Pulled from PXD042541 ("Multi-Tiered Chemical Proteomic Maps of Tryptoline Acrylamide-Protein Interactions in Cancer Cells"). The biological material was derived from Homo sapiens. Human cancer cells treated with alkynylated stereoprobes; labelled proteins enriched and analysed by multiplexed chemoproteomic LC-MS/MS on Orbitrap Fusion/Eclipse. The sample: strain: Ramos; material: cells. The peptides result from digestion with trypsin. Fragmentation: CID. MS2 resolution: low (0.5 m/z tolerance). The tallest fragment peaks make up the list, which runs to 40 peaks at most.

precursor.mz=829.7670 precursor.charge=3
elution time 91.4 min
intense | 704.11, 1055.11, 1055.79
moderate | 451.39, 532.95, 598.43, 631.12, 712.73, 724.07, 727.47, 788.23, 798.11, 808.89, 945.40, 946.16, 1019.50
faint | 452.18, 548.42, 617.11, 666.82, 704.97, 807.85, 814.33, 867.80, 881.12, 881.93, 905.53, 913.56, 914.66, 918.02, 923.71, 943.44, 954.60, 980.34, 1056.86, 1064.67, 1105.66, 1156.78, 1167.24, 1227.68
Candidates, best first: {"(+304.21)-ALHC(+57.02)YDPVADQWEFK(+304.21)": "99%"}
Modified residues: a TMTpro tag on the N-terminus, carbamidomethylation on C4 and a TMTpro tag on K15
Chemical formula: C102[13C]14H169N23[15N]4O31S
Intensity explained: 35%
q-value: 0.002
Taxon: Homo sapiens
Observed mass: 2486.279 Da
Order taken from the database: A1-D6, P7-V8
Peaks accounted for:
ion	m/z
y1	451.39
b6²⁺	532.95
y2	598.43
b8²⁺	631.12
b9²⁺	666.82
y9²⁺	712.73
b10²⁺	724.07
y3	727.47
b11²⁺	788.23
b12²⁺	881.12
y4	913.56
y4 isotope	914.66
b13²⁺	945.40
b6	1064.67
y6	1156.78
y7	1227.68